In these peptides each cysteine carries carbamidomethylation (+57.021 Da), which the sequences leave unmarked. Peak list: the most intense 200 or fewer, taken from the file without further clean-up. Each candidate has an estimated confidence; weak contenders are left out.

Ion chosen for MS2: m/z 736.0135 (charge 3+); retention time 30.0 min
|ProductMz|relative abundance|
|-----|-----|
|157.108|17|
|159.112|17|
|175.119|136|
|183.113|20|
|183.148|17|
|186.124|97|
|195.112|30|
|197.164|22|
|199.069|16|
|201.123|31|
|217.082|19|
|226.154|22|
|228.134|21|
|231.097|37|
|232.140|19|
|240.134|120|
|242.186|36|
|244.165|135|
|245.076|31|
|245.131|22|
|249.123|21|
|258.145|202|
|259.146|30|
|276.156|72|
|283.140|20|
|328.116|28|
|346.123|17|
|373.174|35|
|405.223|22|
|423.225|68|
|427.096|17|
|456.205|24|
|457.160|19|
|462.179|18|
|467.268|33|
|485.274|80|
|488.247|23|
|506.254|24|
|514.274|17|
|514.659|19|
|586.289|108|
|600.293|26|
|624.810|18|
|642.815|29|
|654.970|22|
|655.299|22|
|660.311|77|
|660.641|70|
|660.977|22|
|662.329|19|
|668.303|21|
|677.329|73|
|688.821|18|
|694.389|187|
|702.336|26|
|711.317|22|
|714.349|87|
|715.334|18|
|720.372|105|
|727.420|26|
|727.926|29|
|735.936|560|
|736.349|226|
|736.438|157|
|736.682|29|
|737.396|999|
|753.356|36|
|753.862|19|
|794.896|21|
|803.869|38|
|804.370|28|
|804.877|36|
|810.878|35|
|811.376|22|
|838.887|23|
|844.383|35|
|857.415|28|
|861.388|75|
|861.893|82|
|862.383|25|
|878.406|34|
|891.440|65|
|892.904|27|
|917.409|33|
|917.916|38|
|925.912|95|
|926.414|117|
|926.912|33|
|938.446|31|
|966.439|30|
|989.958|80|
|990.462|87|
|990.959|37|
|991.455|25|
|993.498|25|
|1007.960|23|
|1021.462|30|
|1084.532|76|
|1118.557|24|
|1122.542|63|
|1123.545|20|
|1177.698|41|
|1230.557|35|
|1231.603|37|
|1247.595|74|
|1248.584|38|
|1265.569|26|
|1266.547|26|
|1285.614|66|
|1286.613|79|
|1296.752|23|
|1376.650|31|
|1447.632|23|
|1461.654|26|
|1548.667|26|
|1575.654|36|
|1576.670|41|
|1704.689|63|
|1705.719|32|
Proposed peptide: GGIKEDTEEYNLRDYFEK
Chance of being right: 0.99
Other contenders: none
Modified residues: none
Chemical formula: C97H144N24O35
Monoisotopic mass: 2205.0226 Da
Bond coverage: 12 of 17
Protein match: Heterogeneous nuclear ribonucleoprotein A3 (HNRNPA3, P51991)
Organism: Homo sapiens
Fragment ions: b3 = 228.134 | y2-H2O = 258.145 | y2-H2O isotope = 259.146 | y2 = 276.156 | internal EDT-H2O = 328.116 | internal EDT = 346.123 | internal KED = 373.174 | y3 = 423.225 | b5-H2O = 467.268 | b5 = 485.274 | y4 = 586.289 | b6 = 600.293 | y15 3+ = 660.311 | y15 3+ isotope = 660.641 | y15 3+ 2nd isotope = 660.977 | y10 2+ = 688.821 | b13 2+ = 753.356 | b13 2+ isotope = 753.862 | y12 2+ = 803.869 | y12 2+ isotope = 804.370 | y12 2+ 2nd isotope = 804.877 | b14 2+ = 810.878 | b14 2+ isotope = 811.376 | y6 = 857.415 | y13 2+ = 861.388 | y13 2+ isotope = 861.893 | y14-NH3 2+ = 917.409 | y14-NH3 2+ isotope = 917.916 | y14 2+ = 925.912 | y14 2+ isotope = 926.414 | y14 2+ 2nd isotope = 926.912 | y15 2+ = 989.958 | y15 2+ isotope = 990.462 | y15 2+ 2nd isotope = 990.959 | y15 2+ 3rd isotope = 991.455 | b17-H2O 2+ = 1021.462 | y8 = 1084.532 | y9-NH3 = 1230.557 | y9 = 1247.595 | y10 = 1376.650

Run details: The sample originates from Homo sapiens. Conditions of this sample: material: lung tissue; clinical group: lung squamous cell carcinoma tumor; method: label-free LC-MS/MS, Q Exactive, basic reversed-phase fractionation; fraction: bRPLC fraction 09. Fragmentation used: HCD.